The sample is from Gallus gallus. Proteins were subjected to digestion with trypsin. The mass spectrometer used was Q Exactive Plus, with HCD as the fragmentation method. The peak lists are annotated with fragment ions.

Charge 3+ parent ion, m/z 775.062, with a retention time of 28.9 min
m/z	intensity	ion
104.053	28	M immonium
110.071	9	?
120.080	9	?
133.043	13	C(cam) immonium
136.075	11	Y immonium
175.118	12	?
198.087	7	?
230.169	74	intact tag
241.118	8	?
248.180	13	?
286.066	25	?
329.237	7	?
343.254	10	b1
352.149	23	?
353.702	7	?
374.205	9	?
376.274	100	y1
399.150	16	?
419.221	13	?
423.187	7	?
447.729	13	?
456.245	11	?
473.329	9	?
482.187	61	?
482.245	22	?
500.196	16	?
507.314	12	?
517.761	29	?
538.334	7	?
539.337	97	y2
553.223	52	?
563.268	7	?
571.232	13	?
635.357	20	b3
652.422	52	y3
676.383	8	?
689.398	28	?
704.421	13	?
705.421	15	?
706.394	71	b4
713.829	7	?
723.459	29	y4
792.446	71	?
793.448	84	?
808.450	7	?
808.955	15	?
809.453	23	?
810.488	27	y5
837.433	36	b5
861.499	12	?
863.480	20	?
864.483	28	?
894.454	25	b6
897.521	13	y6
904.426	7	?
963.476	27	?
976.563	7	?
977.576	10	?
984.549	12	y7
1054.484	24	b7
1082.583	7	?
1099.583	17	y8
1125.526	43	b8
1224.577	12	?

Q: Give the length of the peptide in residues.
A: The peptide is 17 residues long.

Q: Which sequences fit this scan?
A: [+229.1629]-LYEAMGC[+57.0215]AVDSSSALYK[+229.1629]
Reliability: 99%

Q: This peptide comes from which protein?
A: Dual specificity protein phosphatase 12 (DUSP12, F1N842), residues 133 to 149.

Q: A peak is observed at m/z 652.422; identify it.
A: The ion observed at m/z 652.422 is y3. It represents the last 3 residues (LYK), charge 1+.

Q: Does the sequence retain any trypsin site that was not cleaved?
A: Missed sites: 0.

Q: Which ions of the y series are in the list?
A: y1, y2, y3, y4, y5, y6, y7 and y8.